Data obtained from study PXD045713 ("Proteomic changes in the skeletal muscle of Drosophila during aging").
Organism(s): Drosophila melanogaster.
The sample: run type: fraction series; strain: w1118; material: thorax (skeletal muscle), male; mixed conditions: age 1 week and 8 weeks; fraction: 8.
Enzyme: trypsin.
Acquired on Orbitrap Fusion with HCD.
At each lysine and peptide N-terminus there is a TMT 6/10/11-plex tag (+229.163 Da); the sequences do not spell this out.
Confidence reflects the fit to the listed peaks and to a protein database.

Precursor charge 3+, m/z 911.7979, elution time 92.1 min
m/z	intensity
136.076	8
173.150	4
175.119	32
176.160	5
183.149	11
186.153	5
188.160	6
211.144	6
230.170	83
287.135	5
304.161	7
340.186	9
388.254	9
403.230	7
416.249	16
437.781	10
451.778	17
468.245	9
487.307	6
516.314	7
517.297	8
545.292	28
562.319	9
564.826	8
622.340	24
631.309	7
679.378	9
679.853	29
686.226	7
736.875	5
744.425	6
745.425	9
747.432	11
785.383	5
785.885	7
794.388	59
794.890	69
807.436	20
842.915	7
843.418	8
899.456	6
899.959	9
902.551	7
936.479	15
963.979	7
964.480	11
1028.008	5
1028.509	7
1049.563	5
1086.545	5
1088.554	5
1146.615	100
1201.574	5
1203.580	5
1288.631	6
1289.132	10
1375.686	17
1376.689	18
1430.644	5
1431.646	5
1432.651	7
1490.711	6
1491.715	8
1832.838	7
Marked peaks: 175.119 is y1 | 304.161 is y2 | 403.230 is y3 | 516.314 is y4 | 679.378 is y5 | 807.436 is y6 | 936.479 is y7 | 1049.563 is y8 | 1146.615 is y9 | 1375.686 is y12 | 1490.711 is y13 | 416.249 is b1 | 545.292 is b2 | 902.551 is b3 | 451.778 is b3²⁺ | 564.826 is b5²⁺ | 622.340 is b6²⁺ | 679.853 is b7²⁺ | 736.875 is b9²⁺ | 794.388 is b10²⁺ | 842.915 is b11²⁺ | 899.456 is b12²⁺ | 963.979 is b13²⁺ | 1028.008 is b14²⁺ | 287.135 is y2-NH3 | 1086.545 is y17-NH3²⁺ | 785.383 is b10-H2O²⁺ | 388.254 is a1 | 517.297 is a2 | 183.149 is PI-CO internal | 211.144 is PI internal | 340.186 is PIE internal | 468.245 is PIEQ internal | 487.307 is EK internal | 631.309 is PIEQY internal | 136.076 is Y immonium | 230.170 is whole tag | 785.885 is b10-H2O²⁺ isotope | 794.890 is b10²⁺ isotope | 843.418 is b11²⁺ isotope | 899.959 is b12²⁺ isotope | 964.480 is b13²⁺ isotope | 1028.509 is b14²⁺ isotope | 1376.689 is y12 isotope | 1491.715 is y13 isotope
Best candidate: WEKPEDDGGDPIEQYLVER (99%)
Mods: only the fixed ones
Error: +0.7 ppm
Matched intensity: 86%
Cleavages seen: 16 of 18
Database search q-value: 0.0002
Protein match: Bent, isoform F (bt, D1YSG0)
Location: 3910-3928
Measured neutral mass: 2732.372 Da
Order not fixed by the main ion series: P4-E5